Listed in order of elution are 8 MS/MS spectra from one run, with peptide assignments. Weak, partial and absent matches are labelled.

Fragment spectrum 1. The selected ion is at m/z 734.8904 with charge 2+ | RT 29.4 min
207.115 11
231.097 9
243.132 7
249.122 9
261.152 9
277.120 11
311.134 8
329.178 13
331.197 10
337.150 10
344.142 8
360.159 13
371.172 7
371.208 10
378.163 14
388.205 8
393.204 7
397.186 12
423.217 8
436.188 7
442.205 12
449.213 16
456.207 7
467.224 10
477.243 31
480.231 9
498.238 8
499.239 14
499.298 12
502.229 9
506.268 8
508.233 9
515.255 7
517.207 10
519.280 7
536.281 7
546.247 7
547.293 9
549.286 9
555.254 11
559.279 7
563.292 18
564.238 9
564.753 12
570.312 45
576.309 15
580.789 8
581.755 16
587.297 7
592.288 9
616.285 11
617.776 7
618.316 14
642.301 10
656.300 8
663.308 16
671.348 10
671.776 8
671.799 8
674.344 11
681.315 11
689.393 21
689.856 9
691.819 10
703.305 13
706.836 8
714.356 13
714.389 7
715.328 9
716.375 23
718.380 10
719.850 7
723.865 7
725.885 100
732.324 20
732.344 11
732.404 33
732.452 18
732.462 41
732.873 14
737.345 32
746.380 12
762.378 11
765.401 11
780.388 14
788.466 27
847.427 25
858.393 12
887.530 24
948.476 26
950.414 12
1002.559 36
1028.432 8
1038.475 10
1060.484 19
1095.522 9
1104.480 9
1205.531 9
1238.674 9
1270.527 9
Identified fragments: 477.24 -> y5, 576.31 -> y6 +V, 689.39 -> y7 +L, 788.47 -> y8 +V, 887.53 -> y9 +V, 1002.56 -> y10 +D, 570.31 -> y11++ +H, 1238.67 -> y12 +V, 231.10 -> b2 +[+42.0106]-ST, 467.22 -> b4 +VH, 681.32 -> b6 +DV, 780.39 -> b7 +V, 559.28 -> y6-NH3, 449.21 -> b4-H2O, 564.24 -> b5-H2O, 663.31 -> b6-H2O, 762.38 -> b7-H2O, 725.89 -> parent-H2O++
Peptide candidates:
1) [+42.0106]-STVHDVVLVGGSTR 0.85
2) none of these 0.15
Modifications: acetylation on the N-terminus
Calculated monoisotopic mass: 1467.7682 Da
Explained intensity: 30%
Precursor neutral mass: 1467.766 Da
Order not shown by the fragments: S1-T2, G10-R14

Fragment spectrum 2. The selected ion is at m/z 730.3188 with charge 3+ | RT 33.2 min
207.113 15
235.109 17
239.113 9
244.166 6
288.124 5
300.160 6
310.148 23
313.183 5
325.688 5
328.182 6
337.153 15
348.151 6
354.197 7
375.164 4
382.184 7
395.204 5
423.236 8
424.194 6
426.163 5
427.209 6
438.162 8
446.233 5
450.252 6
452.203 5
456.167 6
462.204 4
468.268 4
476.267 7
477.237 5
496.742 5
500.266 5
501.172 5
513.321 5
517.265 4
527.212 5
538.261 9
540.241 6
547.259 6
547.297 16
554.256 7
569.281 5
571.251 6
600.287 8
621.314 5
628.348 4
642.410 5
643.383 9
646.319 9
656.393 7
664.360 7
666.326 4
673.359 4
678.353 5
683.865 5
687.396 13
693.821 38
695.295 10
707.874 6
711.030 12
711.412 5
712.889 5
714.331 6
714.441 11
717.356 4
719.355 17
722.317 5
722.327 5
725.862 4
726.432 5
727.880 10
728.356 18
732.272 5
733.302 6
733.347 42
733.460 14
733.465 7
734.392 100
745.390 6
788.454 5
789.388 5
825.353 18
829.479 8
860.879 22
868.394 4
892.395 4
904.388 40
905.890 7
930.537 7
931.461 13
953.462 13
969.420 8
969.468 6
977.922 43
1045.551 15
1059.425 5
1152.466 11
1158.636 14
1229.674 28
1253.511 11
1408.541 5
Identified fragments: 476.27 -> y4, 547.30 -> y5 +A, 719.36 -> y7 +GN[+0.9840], 1152.47 -> y11, 1253.51 -> y12 +T, 825.35 -> y16++, 860.88 -> y17++ +A, 904.39 -> y18++ +S, 977.92 -> y19++ +F, 235.11 -> b2 +AY, 540.24 -> b5 +FSA, 722.32 -> y14-H2O++, 969.42 -> y19-NH3++, 207.11 -> a2, 310.15 -> AHT internal
Peptide candidates:
1) AYFSATSAHTC[+57.0215]TGDGN[+0.9840]AMVAR 0.90
Modifications: carbamidomethylation on C11 and deamidation on N16
Calculated monoisotopic mass: 2187.9314 Da
Explained intensity: 25%
Precursor neutral mass: 2187.935 Da
Order not shown by the fragments: A1-Y2, T6-H9, C11-D14, G15-N16, M18-R21

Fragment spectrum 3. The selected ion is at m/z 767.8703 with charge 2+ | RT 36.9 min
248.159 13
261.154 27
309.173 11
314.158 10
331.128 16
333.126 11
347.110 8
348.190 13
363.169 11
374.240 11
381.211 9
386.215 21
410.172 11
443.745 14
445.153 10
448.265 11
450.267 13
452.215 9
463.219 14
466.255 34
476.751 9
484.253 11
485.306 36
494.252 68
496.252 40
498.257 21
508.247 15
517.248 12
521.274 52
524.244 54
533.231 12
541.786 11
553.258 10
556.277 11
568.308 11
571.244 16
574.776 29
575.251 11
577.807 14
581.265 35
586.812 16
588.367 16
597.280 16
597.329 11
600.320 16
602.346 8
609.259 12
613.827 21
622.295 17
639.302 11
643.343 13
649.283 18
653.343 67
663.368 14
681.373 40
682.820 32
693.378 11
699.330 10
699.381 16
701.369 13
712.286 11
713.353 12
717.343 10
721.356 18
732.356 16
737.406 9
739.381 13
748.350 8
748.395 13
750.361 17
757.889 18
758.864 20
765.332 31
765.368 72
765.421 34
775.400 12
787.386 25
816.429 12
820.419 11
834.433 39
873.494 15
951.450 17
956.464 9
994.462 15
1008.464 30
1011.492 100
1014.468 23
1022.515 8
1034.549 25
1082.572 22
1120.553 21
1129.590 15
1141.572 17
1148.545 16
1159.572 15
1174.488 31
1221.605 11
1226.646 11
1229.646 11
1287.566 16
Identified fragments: 248.16 -> y2 +TK, 521.27 -> y4 +C[+57.0215]I, 1011.49 -> y9, 1148.55 -> y10 +H, 574.78 -> y10++, 639.30 -> y11++ +E, 682.82 -> y12++ +S, 524.24 -> b5, 581.27 -> b6 +G, 1014.47 -> b10, 1174.49 -> b11 +C[+57.0215], 1287.57 -> b12 +I, 994.46 -> y9-NH3, 496.25 -> a5, 758.86 -> parent-H2O++
Peptide candidates:
1) GLSEHGFNTAC[+57.0215]ITK 0.99
Modifications: carbamidomethylation on C11
Calculated monoisotopic mass: 1533.7246 Da
Explained intensity: 25%
Precursor neutral mass: 1533.726 Da
Order not shown by the fragments: G1-L2, F7-A10, T13-K14

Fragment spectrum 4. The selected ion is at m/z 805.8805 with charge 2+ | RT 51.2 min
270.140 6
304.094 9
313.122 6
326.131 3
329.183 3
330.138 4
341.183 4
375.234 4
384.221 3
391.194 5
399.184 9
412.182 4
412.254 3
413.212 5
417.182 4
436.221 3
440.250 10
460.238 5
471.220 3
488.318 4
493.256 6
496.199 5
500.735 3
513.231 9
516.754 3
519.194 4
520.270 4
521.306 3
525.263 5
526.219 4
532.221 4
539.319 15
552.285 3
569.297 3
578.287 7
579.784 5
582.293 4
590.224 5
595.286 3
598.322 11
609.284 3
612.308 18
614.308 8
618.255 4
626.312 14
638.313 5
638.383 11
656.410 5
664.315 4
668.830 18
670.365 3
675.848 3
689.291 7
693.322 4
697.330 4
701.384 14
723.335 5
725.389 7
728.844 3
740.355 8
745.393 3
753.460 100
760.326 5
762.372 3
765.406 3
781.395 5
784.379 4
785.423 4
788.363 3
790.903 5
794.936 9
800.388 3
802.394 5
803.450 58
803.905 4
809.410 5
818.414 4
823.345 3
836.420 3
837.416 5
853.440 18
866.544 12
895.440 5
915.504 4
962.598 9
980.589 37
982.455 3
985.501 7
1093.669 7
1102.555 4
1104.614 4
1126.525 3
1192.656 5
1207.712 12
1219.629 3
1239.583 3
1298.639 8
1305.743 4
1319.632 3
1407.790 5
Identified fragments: 313.12 -> y2 +MY, 341.18 -> b4, 440.25 -> b5 +V, 539.32 -> b6 +V, 638.38 -> b7 +V, 1298.64 -> b15, 521.31 -> b6-H2O, 412.25 -> a5
Peptide candidates:
1) VSGPVVVADGM[+15.9949]AGAAMY 0.65
2) none of these 0.35
Precursor neutral mass: 1609.746 Da

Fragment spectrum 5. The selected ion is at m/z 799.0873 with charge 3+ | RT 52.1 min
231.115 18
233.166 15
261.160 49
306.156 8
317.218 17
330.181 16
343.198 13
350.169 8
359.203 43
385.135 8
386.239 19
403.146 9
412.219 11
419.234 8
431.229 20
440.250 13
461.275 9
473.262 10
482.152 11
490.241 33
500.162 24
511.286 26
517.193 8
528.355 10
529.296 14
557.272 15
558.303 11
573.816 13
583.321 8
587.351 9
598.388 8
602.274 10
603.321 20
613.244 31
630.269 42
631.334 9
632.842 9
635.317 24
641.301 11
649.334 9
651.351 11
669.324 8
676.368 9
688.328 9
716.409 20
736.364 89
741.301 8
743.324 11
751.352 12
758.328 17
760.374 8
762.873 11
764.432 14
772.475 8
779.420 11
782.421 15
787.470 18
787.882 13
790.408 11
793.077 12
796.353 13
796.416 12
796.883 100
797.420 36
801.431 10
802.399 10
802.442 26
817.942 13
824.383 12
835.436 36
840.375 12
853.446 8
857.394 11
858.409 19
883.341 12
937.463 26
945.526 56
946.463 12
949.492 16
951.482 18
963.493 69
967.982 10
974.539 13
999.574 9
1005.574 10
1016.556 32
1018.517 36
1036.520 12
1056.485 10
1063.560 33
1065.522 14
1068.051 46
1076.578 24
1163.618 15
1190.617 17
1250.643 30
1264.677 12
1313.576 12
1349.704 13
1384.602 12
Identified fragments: 386.24 -> y4, 651.35 -> y6 +QH, 764.43 -> y7 +I, 1250.64 -> y11, 1349.70 -> y12 +V, 782.42 -> y14++ +TI, 817.94 -> y15++ +A, 1018.52 -> y19++, 1068.05 -> y20++ +V, 261.16 -> b2 +LF, 461.28 -> b4 +VT, 233.17 -> a2, 793.08 -> parent-H2O+++
Peptide candidates:
1) LFVTNDAATIVN[+0.9840]ELEIQHPAAK 0.95
Modifications: deamidation on N12
Calculated monoisotopic mass: 2394.2431 Da
Explained intensity: 15%
Protein's organism: Arabidopsis thaliana
Precursor neutral mass: 2394.240 Da
Order not shown by the fragments: L1-F2, N5-A7, T9-I10, N12-E15, Q17-H18, P19-K22

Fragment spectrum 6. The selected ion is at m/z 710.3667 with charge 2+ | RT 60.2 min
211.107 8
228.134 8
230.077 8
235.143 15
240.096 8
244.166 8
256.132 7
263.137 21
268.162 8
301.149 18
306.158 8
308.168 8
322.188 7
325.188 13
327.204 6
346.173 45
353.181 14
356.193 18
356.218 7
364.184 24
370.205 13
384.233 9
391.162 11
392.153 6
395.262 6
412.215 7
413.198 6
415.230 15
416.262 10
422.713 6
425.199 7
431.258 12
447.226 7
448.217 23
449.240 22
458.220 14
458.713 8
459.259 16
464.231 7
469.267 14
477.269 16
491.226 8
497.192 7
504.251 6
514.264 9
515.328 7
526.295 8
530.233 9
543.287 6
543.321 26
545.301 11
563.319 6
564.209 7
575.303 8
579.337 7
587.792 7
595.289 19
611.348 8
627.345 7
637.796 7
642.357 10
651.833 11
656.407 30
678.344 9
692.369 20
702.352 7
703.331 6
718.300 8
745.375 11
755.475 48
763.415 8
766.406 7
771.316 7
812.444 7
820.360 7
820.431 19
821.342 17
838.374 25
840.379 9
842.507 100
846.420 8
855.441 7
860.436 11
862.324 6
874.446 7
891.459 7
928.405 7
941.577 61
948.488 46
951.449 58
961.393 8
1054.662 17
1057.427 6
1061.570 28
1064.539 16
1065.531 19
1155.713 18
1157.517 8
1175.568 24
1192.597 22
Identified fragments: 301.15 -> y3 +N[-17.0265]GK, 448.22 -> y4 +F, 595.29 -> y5 +F, 838.37 -> y7 +QD, 951.45 -> y8 +L, 1064.54 -> y9 +L, 1192.60 -> y10 +Q, 228.13 -> b2 +VQ, 356.19 -> b3 +Q, 820.36 -> y7-H2O, 821.34 -> y7-NH3, 1175.57 -> y10-NH3, 587.79 -> y10-H2O++, 651.83 -> y11-H2O++, 211.11 -> b2-NH3
Peptide candidates:
1) VQQLLQDFFN[-17.0265]GK 0.70
2) none of these 0.30
Precursor neutral mass: 1418.719 Da

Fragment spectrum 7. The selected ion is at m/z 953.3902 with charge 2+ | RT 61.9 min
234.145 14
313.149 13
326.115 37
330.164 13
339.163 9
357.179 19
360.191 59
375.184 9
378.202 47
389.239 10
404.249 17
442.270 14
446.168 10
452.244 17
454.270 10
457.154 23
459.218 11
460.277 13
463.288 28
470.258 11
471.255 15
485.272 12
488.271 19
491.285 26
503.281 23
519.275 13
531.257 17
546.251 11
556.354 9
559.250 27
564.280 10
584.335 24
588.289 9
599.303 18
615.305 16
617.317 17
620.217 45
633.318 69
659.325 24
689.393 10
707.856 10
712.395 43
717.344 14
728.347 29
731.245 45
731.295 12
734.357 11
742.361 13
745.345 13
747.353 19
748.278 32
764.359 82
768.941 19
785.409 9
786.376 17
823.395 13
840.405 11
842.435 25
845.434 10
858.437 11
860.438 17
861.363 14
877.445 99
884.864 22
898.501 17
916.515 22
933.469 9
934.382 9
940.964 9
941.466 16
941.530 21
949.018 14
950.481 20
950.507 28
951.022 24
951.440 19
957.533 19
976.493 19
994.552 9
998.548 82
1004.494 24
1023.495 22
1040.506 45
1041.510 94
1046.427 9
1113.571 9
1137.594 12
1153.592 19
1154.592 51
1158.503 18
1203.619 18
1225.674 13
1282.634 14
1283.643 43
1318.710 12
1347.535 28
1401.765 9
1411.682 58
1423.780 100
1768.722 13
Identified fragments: 326.12 -> y2 +C[+47.9847]R, 457.15 -> y3 +M, 620.22 -> y4 +Y, 748.28 -> y5 +Q, 861.36 -> y6 +I, 1347.54 -> y11, 446.17 -> b4, 559.25 -> b5 +L, 731.30 -> b7 +GD, 1158.50 -> b11, 731.25 -> y5-NH3, 531.26 -> a5
Peptide candidates:
1) GSDWLGDQDAIQYMC[+47.9847]R 0.40
2) none of these 0.60
Precursor neutral mass: 1904.766 Da

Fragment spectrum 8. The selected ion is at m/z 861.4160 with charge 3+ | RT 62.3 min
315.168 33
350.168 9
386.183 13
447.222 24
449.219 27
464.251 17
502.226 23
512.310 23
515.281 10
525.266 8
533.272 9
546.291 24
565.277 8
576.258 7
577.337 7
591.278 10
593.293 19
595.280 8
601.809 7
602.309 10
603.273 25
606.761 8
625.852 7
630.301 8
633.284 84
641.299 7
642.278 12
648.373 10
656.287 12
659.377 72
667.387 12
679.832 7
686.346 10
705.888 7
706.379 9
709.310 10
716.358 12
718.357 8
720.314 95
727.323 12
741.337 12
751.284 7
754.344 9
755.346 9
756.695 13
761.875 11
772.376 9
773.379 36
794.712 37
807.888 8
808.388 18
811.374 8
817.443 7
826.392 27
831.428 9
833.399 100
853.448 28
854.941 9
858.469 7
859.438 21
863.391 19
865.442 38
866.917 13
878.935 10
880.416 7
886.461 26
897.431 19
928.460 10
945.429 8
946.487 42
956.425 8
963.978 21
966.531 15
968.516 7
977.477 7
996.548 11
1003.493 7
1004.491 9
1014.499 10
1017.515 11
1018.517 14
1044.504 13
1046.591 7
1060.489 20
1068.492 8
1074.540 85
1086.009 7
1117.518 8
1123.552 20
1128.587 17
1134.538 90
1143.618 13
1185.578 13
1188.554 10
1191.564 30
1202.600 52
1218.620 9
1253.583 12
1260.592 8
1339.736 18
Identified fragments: none made
Peptide candidates: no peptide assigned
Precursor neutral mass: 2581.226 Da

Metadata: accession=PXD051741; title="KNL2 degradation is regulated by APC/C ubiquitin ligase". The biological material was derived from Arabidopsis thaliana. Recorded for this sample: extract: IgG bead affinity purification, in-gel tryptic digest. Proteolytic enzyme: trypsin. Instrument | maXis.